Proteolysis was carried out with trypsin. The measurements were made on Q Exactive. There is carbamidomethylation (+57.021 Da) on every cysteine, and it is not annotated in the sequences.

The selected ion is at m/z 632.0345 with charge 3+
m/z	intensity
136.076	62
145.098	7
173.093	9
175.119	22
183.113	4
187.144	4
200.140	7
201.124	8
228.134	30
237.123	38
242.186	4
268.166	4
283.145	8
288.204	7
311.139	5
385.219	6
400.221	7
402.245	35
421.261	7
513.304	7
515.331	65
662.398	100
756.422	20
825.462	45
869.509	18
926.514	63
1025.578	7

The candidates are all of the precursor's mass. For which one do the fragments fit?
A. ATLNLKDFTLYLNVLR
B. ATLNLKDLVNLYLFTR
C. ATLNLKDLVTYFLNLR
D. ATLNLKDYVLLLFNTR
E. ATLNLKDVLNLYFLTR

The answer is ATLNLKDLVTYFLNLR, option C. How many b and y ions does each candidate match? 6 for A, 8 for B, 13 for C, 5 for D and 6 for E.

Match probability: 0.99
Matched peaks: immonium Y (136.08); a2 (145.10); b2 (173.09); y1 (175.12); internal-VT-H2O (183.11); internal-LN-CO (200.14); internal-VT (201.12); internal-LN (228.13); internal-LK (242.19); b3-H2O (268.17); internal-YF-CO (283.15); y2 (288.20); internal-YF (311.14); y3-NH3 (385.22); b4 (400.22); y3 (402.25); b5 (513.30); y4 (515.33); y5 (662.40); b7 (756.42); y6 (825.46); b8 (869.51); y7 (926.51); y8 (1025.58)